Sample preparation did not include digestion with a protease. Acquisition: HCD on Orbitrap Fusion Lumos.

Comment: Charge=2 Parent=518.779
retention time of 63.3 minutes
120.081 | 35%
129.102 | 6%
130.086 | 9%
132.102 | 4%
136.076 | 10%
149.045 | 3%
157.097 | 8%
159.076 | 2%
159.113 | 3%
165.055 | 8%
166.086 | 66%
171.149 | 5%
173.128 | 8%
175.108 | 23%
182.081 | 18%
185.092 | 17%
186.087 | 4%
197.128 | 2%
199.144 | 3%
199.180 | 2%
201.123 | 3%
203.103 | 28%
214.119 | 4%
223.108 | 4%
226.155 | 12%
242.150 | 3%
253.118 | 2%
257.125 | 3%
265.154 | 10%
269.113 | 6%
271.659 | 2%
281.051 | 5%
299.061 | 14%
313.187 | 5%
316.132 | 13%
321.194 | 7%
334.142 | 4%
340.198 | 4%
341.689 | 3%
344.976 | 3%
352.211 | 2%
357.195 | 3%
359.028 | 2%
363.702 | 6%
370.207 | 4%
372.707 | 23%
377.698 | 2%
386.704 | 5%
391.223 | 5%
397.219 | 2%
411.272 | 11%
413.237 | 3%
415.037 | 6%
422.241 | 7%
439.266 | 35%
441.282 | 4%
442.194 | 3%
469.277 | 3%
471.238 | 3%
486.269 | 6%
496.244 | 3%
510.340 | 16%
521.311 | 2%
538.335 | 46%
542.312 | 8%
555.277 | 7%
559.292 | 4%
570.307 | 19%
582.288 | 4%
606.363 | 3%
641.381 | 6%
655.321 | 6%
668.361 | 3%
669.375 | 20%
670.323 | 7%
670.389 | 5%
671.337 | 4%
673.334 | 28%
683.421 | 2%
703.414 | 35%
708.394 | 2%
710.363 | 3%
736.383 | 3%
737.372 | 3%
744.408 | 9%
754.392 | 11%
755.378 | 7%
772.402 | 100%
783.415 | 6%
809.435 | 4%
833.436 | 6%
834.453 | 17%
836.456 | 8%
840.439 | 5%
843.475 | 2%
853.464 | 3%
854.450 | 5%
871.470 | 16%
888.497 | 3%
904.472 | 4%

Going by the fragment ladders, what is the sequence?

The precursor is at m/z 518.779, its charge is 2+, and its neutral mass is 1035.543 Da.

Here is the y series, read from the C-terminus and starting from water plus a proton (19.018):
y1 166.086: +147.068 = F
y2 265.154: +99.068 = V
y 606.363: +341.209 = an unresolved gap
y 703.414: +97.051 = P
y 834.453: +131.039 = M
Subtract the last y ion from the whole peptide (MH+): 202.10 = a mass that would fit T + T

The b-ion series, read from the N-terminus, with a start of 1.007 (one proton):
b2 203.103: +202.096 = a gap that fits A + M, or C + V, or T + T (order open)
b3 334.142: +131.039 = M
b5 559.292: +225.150 = a gap that fits K + P (order open)
b6 673.334: +114.042 = N
b7 772.402: +99.068 = V
b8 871.470: +99.068 = V
Taking water and the last b ion from MH+ leaves 147.07 = F

Given the precursor mass, the b ion at 559.292 and the y ion at 606.363 break bonds that are 128.10 apart: K

Putting the steps together: [202.096]MPKNVVF. This is not a full sequence.

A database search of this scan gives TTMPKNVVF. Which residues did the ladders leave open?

202.096 = TT (calculated 202.095)
The peptide's calculated mass is 1035.542 Da.

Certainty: secure
Peak labels:
- imm F, 120.08
- y1, 166.09
- internal-VV-CO, 171.15
- a2, 175.11
- b2-H2O, 185.09
- internal-VV, 199.14
- b2, 203.10
- internal-NV, 214.12
- internal-PK, 226.16
- y2, 265.15
- internal-NVV, 313.19
- b3-H2O, 316.13
- b3, 334.14
- internal-PKN, 340.20
- y6^2, 352.21
- internal-MPK, 357.20
- b7-H2O^2, 377.70
- b7^2, 386.70
- internal-PKNV, 439.27
- internal-KNVV, 441.28
- internal-MPKN, 471.24
- internal-PKNVV, 538.34
- b5, 559.29
- y5, 606.36
- b6-H2O, 655.32
- b6, 673.33
- y6, 703.41
- a7, 744.41
- b7-H2O, 754.39
- b7-NH3, 755.38
- b7, 772.40
- y7, 834.45
- a8, 843.48
- b8-H2O, 853.46
- b8-NH3, 854.45
- b8, 871.47